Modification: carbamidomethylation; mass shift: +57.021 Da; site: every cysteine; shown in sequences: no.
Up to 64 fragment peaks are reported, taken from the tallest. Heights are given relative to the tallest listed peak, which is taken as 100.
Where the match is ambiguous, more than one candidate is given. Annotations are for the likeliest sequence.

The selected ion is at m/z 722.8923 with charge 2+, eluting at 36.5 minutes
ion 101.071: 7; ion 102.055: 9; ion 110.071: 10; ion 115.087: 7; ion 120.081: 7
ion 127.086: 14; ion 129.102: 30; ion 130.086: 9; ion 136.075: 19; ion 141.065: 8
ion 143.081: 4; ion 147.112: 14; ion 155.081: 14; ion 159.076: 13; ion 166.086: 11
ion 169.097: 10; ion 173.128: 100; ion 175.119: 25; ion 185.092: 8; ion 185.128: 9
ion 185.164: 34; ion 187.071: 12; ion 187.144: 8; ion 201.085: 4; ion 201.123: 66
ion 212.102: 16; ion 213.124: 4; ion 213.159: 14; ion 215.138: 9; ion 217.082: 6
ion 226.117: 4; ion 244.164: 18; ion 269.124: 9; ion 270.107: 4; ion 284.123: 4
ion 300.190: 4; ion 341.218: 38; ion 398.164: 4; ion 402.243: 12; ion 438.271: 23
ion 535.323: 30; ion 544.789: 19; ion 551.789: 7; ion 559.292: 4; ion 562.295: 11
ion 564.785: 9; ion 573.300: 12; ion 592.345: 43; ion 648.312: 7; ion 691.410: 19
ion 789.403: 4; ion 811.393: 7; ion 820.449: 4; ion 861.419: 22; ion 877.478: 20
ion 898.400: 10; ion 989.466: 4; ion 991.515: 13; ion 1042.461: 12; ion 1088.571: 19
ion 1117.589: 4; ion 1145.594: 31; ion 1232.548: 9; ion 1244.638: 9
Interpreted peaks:
| m/z | ion |
|---|---|
| 173.128 | a2 |
| 201.123 | b2 |
| 592.345 | y6 |
| 341.218 | y3 |
| 185.164 | int. IV-CO |
| 1145.594 | y12 |
| 535.323 | y5 |
| 129.102 | y1-H2O |
| 438.271 | y4 |
| 877.478 | y9 |
| 544.789 | y11(2+) |
| 691.410 | y7 |
| 1088.571 | y11 |
| 244.164 | y2 |
| 212.102 | int. PN |
| 147.112 | y1 |
| 213.159 | int. IV |
| 155.081 | int. GP |
| 127.086 | int. GP-CO |
| 991.515 | y10 |
| 159.076 | int. GE-CO |
| 187.071 | int. GE |
| 573.300 | y12(2+) |
| 269.124 | int. GPN |
| 564.785 | y12-NH3(2+) |
| 102.055 | immonium E |
| 130.086 | y1-NH3 |
| 820.449 | y8 |
| 398.164 | int. PNGE |
| 300.190 | b3 |
Proposed peptide: SIVGPNGEVGPPPPK [firm]
PTMs: none; Monoisotopic mass: 1443.7722 Da; Error: -1.5 ppm; Bonds covered: 13 of 14; Protein match: EF-hand domain-containing protein (PANT1444_LOCUS5091, A0A7S0E816); Location: 280-294; Organism: Phaeocystis antarctica; Measured neutral mass: 1443.770 Da; Order taken from the database: S1-I2

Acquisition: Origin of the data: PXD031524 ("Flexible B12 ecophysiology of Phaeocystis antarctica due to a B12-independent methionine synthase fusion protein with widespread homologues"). Source species: Phaeocystis antarctica. For digestion, trypsin was used. The instrument was Q Exactive.